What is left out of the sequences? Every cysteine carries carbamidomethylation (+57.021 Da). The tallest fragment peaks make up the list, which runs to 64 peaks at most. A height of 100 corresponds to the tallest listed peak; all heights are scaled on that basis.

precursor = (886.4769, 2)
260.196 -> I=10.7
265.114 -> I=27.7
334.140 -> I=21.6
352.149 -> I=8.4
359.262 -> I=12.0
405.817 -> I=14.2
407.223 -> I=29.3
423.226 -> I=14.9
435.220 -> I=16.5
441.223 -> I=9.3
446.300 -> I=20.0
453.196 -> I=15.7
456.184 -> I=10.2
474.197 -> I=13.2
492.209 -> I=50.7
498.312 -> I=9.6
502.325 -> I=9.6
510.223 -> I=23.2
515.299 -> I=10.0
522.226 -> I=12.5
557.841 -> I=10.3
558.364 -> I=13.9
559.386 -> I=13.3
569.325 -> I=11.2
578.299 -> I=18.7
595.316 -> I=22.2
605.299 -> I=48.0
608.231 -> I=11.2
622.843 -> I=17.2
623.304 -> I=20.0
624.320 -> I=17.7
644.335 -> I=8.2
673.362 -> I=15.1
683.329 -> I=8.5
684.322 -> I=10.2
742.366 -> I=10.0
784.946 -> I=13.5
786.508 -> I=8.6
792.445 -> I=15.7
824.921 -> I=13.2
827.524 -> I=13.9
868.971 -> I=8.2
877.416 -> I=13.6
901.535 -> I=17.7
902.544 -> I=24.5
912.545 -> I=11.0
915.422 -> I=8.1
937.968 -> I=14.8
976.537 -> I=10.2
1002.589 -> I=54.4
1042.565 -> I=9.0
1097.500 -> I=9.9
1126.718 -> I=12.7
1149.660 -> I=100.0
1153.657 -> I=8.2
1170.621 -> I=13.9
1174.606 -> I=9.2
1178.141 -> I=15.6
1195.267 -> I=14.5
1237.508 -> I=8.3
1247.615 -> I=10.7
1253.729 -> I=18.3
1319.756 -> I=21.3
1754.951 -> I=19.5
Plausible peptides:
1. STYTGIFTDQVLSVLK	very strong
Formula: C81H130N18O26
Monoisotopic mass: 1770.9404 Da
Precursor mass error: -0.6 ppm
Matched intensity: 45%
Bond coverage: 12 of 15
From protein: Apolipoprotein C-II (APOC2, P02655)
Location: 83-98
Species: Homo sapiens
Precursor neutral mass: 1770.939 Da
Peptide ends: one end was not made by the enzyme
Residues whose order the peaks leave open: S1-T2, Q10-V11, L15-K16
Annotation:
  260.196 y2
  359.262 y3
  446.300 y4
  559.386 y5
  786.508 y7
  901.535 y8
  1002.589 y9
  1149.660 y10
  1319.756 y12
  792.445 y14^2+
  352.149 b3
  453.196 b4
  510.223 b5
  623.304 b6
  334.140 b3-H2O
  492.209 b5-H2O
  605.299 b6-H2O
  1097.500 b10-NH3
  435.220 internal YTGI

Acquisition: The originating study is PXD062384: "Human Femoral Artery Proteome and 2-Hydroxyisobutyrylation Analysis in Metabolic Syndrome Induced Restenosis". The sample analysed here came from Homo sapiens. Digest: trypsin. Note that the instrument was timsTOF Pro. Fragment peaks have been charge-reduced to 1+ wherever their charge could be determined.